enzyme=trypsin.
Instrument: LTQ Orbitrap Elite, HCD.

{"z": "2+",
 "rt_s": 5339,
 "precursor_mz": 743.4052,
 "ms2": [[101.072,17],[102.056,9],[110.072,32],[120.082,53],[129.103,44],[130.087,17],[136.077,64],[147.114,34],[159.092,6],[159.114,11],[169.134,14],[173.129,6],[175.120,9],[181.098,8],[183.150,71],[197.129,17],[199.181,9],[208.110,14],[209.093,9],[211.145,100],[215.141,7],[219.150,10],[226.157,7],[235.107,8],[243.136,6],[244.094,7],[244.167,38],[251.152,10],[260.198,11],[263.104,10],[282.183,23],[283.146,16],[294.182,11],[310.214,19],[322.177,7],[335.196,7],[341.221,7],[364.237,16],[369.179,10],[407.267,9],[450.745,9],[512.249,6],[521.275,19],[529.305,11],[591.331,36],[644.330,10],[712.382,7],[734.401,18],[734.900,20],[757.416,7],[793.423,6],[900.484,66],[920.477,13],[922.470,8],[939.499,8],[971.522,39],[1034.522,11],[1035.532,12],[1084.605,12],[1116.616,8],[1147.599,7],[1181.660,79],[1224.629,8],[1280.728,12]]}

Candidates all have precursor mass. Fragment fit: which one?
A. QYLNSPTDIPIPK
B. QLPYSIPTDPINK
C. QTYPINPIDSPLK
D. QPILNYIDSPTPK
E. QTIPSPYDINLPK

Candidate D. Compare the matched b and y ions: 2 for A, 3 for B, 2 for C, 8 for D and 2 for E.

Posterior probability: 99%
Annotated peaks:
a_1+: 101.072
y_1-H2O+: 129.103
y_1-NH3+: 130.087
immonium Y: 136.077
y_1+: 147.114
b_2-H2O+: 208.110
b_2-NH3+: 209.093
y_2-H2O+: 226.157
y_2+: 244.167
b_3-NH3+: 322.177
int. ILN: 341.221
y_5+: 529.305
y_6+: 644.330
precursor-H2O++: 734.401
precursor-H2O++ 13C: 734.900
y_7+: 757.416
y_8+: 920.477
b_8-H2O+: 939.499
y_9+: 1034.522
y_9+ 13C: 1035.532
y_10+: 1147.599
b_11-H2O+: 1224.629